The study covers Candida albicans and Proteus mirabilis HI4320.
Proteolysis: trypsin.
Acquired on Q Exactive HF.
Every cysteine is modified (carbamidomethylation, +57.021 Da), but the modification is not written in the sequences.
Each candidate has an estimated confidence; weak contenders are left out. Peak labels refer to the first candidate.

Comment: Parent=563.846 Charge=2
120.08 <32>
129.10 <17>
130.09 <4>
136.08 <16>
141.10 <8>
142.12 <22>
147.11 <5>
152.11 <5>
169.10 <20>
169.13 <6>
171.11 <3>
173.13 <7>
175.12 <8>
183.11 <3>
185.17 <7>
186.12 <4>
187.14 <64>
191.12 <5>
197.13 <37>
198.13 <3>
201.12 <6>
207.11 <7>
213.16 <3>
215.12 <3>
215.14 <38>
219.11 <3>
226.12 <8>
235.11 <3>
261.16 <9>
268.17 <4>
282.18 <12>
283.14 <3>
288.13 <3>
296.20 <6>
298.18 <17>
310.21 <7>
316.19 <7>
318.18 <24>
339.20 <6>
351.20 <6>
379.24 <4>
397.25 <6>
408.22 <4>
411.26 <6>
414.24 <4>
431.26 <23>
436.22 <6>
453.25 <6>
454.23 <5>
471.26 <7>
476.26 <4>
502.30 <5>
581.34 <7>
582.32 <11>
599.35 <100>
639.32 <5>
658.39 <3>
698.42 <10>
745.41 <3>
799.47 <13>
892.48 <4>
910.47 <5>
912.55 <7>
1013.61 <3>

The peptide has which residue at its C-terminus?
Lysine, i.e. K.

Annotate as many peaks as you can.
- 147.11: y1
- 261.16: y2
- 318.18: y3
- 431.26: y4
- 502.30: y5
- 599.35: y6
- 698.42: y7
- 799.47: y8
- 912.55: y9
- 1013.61: y10
- 215.14: b2
- 129.10: y1-H2O
- 130.09: y1-NH3
- 414.24: y4-NH3
- 582.32: y6-NH3
- 197.13: b2-H2O
- 310.21: b3-H2O
- 411.26: b4-H2O
- 187.14: a2
- 141.10: int(PA-CO)
- 169.10: int(PA)
- 171.11: int(LG)
- 173.13: int(TV-CO)
- 183.11: int(TV-H2O)
- 201.12: int(TV)
- 268.17: int(VPA)
- 282.18: int(PAL)
- 298.18: int(TVP)
- 316.19: int(TIT)
- 339.20: int(PALG)
- 453.25: int(PALGN)
- 198.13: b2-H2O iso1

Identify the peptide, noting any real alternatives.
ITITVPALGNK (99%)